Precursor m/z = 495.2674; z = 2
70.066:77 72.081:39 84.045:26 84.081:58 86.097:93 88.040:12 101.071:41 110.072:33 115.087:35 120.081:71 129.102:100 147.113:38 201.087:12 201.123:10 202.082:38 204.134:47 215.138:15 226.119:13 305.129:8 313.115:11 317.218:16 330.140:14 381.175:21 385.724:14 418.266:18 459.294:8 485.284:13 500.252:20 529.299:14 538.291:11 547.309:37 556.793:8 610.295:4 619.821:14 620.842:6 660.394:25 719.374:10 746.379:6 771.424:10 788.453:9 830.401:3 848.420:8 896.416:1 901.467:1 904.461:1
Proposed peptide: SNQIETLGK
Estimated probability: 99%
Alternatives: nothing close
Modified residues: none
Intensity explained: 58%
Bonds covered: 7 of 8
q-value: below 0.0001
Species: Mus musculus
Measured neutral mass: 988.520 Da
Stretches of unproven order: S1-N2
Labelled peaks: [(84.045, "immonium E-H2O"), (84.081, "immonium K-NH3"), (86.097, "immonium L/I"), (101.071, "immonium Q"), (129.102, "y1-H2O"), (147.113, "y1"), (201.123, "y4-NH3 2+"), (202.082, "b2"), (204.134, "y2"), (313.115, "b3-NH3"), (317.218, "y3"), (330.140, "b3"), (385.724, "y7-H2O 2+"), (418.266, "y4"), (529.299, "y5-H2O"), (547.309, "y5"), (660.394, "y6"), (771.424, "y7-NH3"), (788.453, "y7")]

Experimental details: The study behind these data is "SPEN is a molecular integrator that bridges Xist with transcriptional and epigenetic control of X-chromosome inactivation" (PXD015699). Organism(s): Mus musculus. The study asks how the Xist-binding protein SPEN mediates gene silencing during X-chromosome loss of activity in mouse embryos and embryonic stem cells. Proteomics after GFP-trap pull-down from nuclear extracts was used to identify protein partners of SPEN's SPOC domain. Sample conditions: material: nuclear extract; extract: GFP-trap immunoprecipitate. Cleaved with trypsin. Fragment spectra were generated by HCD and measured on Q Exactive HF-X.